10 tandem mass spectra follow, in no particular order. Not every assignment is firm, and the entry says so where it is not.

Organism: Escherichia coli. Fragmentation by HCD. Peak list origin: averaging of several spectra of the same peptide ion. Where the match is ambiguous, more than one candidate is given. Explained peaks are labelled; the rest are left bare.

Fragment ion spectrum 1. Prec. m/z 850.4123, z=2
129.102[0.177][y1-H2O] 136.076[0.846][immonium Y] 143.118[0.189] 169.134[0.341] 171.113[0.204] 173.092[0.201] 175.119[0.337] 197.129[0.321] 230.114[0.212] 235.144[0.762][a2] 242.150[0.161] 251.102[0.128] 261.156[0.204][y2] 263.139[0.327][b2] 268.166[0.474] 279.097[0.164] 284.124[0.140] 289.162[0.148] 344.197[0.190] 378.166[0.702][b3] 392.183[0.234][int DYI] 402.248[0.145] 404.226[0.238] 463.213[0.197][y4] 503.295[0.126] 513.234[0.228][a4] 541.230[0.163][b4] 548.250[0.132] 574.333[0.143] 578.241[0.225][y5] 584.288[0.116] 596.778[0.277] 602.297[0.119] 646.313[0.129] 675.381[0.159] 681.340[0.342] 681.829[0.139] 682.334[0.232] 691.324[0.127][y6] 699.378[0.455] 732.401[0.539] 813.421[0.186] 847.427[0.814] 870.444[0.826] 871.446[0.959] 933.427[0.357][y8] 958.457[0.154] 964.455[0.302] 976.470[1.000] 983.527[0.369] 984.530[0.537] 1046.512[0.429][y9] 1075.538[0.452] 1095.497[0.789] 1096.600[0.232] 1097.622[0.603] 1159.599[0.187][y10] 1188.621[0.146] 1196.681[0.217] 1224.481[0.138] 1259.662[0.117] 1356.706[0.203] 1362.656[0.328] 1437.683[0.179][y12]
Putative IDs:
1) YVDYIINQIDSDNK [99%]

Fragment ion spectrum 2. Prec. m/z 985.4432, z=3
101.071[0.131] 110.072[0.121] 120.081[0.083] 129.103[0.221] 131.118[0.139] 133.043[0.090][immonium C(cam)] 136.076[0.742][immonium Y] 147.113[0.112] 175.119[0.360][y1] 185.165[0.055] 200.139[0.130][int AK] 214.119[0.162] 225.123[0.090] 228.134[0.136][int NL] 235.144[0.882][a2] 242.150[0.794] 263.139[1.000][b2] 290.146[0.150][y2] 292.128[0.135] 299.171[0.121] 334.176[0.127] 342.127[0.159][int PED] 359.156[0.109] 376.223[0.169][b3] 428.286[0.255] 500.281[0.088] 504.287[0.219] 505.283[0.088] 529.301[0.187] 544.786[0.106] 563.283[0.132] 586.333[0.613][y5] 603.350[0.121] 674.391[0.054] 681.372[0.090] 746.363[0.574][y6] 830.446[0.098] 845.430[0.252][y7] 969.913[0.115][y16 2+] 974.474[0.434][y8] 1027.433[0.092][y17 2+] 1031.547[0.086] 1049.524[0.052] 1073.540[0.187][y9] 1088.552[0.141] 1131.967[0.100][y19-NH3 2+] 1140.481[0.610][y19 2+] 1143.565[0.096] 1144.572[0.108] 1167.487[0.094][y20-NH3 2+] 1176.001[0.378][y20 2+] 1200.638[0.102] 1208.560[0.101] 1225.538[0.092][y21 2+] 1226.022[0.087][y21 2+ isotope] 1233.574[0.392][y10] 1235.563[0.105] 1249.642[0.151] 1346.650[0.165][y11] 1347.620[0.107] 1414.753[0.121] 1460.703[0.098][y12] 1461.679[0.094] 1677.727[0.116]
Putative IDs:
1) YVLQ(+0.98)VAPEDC(+57.02)TGC(+57.02)NLC(+57.02)VEVC(+57.02)PAKDR [75%]
2) YVLQVAPEDC(+57.02)TGC(+57.02)N(+0.98)LC(+57.02)VEVC(+57.02)PAKDR [20%]
The peaks do not settle the modification site.

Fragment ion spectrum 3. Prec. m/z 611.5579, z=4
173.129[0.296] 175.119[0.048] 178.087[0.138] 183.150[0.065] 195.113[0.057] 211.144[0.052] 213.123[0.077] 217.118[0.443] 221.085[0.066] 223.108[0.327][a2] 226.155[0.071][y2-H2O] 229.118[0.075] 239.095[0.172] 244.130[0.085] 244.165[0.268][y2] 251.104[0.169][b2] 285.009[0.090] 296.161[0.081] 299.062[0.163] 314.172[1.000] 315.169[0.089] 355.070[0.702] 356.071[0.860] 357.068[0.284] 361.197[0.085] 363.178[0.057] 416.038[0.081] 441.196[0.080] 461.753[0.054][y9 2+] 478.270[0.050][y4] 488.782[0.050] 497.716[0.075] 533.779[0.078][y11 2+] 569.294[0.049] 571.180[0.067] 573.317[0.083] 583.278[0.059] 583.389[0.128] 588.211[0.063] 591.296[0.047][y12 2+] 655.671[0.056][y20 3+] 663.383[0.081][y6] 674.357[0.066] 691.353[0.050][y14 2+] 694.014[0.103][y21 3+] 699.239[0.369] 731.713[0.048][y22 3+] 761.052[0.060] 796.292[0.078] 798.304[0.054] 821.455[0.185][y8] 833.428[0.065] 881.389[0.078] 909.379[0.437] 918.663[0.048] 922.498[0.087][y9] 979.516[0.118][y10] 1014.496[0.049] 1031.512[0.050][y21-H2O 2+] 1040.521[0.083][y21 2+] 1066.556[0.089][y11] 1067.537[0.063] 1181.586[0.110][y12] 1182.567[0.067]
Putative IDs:
1) YSIDANNGKVTVDSGTGTGKYAPK [99%]

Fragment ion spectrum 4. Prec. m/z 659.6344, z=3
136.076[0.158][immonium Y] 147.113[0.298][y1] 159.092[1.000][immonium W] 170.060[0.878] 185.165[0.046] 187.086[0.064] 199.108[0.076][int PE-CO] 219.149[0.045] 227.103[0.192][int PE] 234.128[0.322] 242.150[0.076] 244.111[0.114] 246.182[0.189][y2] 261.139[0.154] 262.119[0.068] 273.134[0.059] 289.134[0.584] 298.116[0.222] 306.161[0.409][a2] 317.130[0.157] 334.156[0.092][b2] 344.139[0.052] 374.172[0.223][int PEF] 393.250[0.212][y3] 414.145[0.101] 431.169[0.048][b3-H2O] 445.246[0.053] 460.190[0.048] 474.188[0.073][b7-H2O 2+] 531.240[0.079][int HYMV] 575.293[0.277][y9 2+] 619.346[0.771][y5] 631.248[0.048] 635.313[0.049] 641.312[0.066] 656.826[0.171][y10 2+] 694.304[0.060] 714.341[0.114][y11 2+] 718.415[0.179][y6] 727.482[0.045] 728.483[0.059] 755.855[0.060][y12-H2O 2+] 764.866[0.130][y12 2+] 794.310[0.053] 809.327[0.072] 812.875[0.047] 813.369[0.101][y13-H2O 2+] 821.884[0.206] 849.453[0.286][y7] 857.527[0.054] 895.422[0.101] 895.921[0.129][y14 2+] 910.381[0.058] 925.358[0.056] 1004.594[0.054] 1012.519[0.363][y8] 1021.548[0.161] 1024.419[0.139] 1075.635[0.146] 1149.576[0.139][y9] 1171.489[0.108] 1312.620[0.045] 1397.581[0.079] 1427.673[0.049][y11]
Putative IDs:
1) WFN(+0.98)TN(+0.98)YHYMVPEFVK [99%]

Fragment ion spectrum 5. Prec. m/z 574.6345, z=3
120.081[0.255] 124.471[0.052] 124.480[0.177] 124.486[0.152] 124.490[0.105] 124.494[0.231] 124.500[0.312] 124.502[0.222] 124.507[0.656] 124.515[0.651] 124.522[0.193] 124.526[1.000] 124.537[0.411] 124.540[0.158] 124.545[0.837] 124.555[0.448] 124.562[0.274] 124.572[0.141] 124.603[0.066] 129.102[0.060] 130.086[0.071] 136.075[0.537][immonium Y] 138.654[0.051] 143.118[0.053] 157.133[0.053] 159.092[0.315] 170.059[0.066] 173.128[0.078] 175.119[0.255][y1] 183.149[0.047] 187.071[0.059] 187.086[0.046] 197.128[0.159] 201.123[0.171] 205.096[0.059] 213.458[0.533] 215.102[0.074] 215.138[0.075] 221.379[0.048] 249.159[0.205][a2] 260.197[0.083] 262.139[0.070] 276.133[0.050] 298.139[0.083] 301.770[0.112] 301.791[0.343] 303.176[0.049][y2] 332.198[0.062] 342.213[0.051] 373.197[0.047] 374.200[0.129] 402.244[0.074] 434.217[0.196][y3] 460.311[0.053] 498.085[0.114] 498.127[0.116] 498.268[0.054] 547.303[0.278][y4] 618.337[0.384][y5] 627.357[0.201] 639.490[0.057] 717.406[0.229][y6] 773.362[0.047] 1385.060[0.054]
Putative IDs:
1) YIDSLGAGEVVAIMQR [90%]

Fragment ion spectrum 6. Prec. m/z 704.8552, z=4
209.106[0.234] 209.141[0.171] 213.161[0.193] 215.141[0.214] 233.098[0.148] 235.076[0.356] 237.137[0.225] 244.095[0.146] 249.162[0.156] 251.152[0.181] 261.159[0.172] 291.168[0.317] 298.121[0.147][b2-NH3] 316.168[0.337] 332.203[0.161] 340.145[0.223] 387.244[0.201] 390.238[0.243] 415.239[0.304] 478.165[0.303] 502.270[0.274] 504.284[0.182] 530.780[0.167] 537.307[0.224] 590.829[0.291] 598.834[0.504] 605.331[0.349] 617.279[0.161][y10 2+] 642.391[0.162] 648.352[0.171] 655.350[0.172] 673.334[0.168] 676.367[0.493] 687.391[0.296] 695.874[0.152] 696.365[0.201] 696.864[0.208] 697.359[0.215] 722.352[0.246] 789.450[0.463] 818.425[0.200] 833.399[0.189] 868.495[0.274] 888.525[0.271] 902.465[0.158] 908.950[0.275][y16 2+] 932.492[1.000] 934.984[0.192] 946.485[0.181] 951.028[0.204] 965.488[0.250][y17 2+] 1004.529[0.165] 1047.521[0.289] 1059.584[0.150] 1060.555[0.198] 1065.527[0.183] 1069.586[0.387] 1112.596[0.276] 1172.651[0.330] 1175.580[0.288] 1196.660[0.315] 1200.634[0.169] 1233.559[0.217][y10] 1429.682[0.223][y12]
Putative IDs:
1) WQQSPFLLTASKPVPEEEESEKKE [60%]

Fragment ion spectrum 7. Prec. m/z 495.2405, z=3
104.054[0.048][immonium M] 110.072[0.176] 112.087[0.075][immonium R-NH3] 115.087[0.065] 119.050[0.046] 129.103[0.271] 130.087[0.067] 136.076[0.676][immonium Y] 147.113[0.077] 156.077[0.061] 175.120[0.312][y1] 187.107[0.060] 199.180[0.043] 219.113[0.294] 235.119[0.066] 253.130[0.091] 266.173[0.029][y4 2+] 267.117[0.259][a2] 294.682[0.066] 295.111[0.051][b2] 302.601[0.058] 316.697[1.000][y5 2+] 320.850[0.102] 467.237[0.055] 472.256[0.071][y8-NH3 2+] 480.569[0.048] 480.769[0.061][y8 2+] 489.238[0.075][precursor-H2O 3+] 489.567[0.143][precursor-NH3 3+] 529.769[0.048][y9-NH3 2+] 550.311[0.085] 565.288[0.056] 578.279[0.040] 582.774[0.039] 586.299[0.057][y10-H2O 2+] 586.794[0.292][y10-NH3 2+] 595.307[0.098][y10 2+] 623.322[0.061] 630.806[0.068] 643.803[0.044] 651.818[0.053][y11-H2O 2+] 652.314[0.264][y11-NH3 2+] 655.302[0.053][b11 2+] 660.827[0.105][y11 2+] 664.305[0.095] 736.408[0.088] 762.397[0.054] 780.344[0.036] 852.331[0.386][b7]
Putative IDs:
1) YMNDRGDTSIRR [99%]

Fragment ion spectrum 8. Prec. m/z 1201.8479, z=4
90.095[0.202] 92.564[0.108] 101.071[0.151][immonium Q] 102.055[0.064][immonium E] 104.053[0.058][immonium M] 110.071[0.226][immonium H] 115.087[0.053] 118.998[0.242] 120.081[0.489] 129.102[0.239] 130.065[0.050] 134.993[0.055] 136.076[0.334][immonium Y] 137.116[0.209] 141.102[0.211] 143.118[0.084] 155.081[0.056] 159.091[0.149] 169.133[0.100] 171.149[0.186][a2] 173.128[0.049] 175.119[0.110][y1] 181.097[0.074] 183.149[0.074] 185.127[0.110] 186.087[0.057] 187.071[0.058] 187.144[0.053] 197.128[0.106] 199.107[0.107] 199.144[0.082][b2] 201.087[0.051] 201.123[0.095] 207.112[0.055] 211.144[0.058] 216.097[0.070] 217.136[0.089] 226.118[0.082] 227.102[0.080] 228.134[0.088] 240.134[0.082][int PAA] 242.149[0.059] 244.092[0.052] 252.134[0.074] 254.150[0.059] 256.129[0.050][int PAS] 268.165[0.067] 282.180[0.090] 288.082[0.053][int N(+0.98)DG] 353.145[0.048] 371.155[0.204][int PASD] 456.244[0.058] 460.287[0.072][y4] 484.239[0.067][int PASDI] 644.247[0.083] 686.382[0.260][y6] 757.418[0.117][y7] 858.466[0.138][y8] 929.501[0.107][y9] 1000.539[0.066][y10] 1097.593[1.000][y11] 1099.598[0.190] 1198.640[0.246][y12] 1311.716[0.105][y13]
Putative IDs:
1) VVN(+0.98)DGIKYVIGHLC(+57.02)SSSTQPASDIYEDEGILMITPAATAPELTAR [85%]
2) VVNDGIKYVIGHLC(+57.02)SSSTQ(+0.98)PASDIYEDEGILMITPAATAPELTAR [5%]
The peaks do not settle the modification site.

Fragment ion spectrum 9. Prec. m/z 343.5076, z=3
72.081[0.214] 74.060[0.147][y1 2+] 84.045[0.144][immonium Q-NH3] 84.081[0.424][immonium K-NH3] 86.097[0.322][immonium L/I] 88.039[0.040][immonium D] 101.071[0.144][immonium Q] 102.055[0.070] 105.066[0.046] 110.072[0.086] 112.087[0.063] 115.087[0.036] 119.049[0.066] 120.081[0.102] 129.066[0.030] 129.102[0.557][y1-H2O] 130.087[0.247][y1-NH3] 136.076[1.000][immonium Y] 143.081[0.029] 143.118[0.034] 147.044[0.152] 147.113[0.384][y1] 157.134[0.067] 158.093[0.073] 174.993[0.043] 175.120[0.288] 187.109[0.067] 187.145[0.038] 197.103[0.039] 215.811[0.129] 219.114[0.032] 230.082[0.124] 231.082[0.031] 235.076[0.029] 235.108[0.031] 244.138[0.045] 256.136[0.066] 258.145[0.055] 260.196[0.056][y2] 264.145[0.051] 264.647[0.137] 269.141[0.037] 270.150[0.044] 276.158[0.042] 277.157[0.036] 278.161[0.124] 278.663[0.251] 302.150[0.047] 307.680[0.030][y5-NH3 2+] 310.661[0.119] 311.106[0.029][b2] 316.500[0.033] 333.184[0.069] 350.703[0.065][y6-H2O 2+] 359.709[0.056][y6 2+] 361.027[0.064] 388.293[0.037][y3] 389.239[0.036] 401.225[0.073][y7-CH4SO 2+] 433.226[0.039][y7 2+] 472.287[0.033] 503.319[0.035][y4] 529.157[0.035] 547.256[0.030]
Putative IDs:
1) YM(+15.99)SQDKIK [99%]

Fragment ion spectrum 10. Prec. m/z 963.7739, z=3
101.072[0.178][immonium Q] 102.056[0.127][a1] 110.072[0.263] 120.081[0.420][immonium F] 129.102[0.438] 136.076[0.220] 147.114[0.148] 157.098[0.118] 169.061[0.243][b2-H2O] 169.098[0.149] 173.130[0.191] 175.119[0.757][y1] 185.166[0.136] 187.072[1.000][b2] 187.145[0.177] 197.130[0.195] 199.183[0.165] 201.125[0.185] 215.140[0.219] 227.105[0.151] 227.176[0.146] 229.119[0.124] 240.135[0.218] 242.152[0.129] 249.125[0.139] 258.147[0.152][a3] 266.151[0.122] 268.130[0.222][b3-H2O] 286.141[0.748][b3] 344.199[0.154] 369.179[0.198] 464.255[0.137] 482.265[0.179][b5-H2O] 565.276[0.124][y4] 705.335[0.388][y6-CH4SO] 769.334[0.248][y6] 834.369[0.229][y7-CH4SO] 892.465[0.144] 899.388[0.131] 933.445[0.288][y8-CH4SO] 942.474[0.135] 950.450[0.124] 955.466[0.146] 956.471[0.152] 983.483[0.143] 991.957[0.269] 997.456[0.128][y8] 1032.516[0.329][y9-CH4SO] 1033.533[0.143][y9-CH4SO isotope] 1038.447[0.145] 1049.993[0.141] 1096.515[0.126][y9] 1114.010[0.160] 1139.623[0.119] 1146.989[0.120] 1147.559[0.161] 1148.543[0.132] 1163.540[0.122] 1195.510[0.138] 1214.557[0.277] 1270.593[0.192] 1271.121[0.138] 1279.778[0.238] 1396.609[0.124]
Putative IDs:
1) EGVITVEDGTGLQDELDVVEGM(+15.99)QFDR with a sodium ion in place of a proton (+21.982 Da); the site is not settled [90%]